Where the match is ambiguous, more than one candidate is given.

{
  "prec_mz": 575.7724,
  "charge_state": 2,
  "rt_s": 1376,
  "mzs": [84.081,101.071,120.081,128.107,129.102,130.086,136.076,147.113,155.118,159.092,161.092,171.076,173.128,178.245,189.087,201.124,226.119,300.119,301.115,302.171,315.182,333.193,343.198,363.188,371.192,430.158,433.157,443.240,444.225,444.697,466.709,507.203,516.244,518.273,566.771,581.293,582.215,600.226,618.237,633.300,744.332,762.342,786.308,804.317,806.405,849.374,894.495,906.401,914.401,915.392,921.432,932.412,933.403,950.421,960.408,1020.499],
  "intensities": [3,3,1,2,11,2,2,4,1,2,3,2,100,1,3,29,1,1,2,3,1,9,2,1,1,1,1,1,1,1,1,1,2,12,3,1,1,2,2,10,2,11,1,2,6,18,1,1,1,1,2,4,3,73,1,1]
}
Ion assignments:
ion	m/z
a2	173.13
y8	950.42
b2	201.12
y7	849.37
y4	518.27
y6	762.34
y1-H2O	129.10
y5	633.30
y2	333.19
y1	147.11
y8-H2O	932.41
b3	302.17
immonium K-NH3	84.08
precursor-H2O++	566.77
immonium Q	101.07
y8-NH3	933.40
internal TS	189.09
internal TS-CO	161.09
internal TS-H2O	171.08
y6-H2O	744.33
y1-NH3	130.09
internal DGQ	301.12
y9-H2O++	516.24
immonium W	159.09
internal TSED	433.16
y3-NH3	444.23
y8-H2O++	466.71
y3-H2O	443.24
b4-H2O	371.19
y2-H2O	315.18
internal EDGQ	430.16
ID: TVTSEDGQWK
Assignment confidence: high
Chemical formula: C49H75N13O19 | Theoretical neutral mass: 1149.5302 Da | Intensity explained: 88% | Bonds covered: 7 of 9 | Order taken from the database: T1-V2, G7-Q8

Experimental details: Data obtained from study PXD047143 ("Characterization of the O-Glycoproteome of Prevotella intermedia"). Taxon: Prevotella intermedia ATCC 25611 = DSM 20706. Recorded for this sample: strain: ATCC 25611. The proteins were cleaved with trypsin. For these measurements the instrument was Orbitrap Fusion Lumos.